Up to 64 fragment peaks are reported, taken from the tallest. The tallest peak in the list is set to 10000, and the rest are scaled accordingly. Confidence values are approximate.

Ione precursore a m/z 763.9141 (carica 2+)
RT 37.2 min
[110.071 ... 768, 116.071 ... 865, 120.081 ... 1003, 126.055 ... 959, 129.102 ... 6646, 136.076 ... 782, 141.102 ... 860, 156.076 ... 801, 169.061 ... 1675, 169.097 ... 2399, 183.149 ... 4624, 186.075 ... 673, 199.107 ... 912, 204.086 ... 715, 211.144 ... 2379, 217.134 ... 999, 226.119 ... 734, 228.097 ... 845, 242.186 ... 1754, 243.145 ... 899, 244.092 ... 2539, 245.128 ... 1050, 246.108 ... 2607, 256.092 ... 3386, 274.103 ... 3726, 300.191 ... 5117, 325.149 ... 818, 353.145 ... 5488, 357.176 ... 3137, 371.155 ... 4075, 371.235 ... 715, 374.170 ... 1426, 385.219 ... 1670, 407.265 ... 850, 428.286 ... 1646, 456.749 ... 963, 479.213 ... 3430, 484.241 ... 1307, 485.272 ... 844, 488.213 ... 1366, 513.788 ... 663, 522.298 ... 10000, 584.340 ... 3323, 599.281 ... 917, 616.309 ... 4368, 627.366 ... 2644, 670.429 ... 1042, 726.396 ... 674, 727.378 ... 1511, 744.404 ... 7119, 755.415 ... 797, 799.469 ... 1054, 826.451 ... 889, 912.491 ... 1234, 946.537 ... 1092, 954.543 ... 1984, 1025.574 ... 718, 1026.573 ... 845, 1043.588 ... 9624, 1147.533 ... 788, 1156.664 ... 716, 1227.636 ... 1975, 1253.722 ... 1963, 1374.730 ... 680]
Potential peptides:
1) (+42.01)-SGSPLPFENKKPAL: 99%
Modifications: acetylation on the N-terminus | Elemental formula: C70H111N17O21 | Precursor error: -0.3 ppm | Cleavages seen: 8 of 13 | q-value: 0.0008 | Observed mass: 1525.814 Da | Order taken from the database: S1-S3, N9-K10, P12-L14
Ions assigned:
- 300.19: y3+
- 428.29: y4+
- 670.43: y6+
- 799.47: y7+
- 946.54: y8+
- 1043.59: y9+
- 522.30: y9++
- 1156.66: y10+
- 1253.72: y11+
- 627.37: y11++
- 274.10: b3+
- 371.16: b4+
- 484.24: b5+
- 1227.64: b11+
- 1025.57: y9-H2O+
- 1026.57: y9-NH3+
- 513.79: y9-NH3++
- 169.06: b2-H2O+
- 256.09: b3-H2O+
- 353.15: b4-H2O+
- 246.11: a3+
- 141.10: int. PA-CO
- 169.10: int. PA
- 183.15: int. PL-CO
- 211.14: int. PL
- 217.13: int. PF-CO
- 243.15: int. NK
- 244.09: int. EN
- 245.13: int. PF
- 374.17: int. PFE
- 488.21: int. PFEN
- 616.31: int. PFENK
- 744.40: int. PFENKK
- 120.08: Imm-F

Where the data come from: The sample was prepared from Diaphorina citri. The samples were not digested with a protease. The mass spectrometer was Orbitrap Fusion Lumos.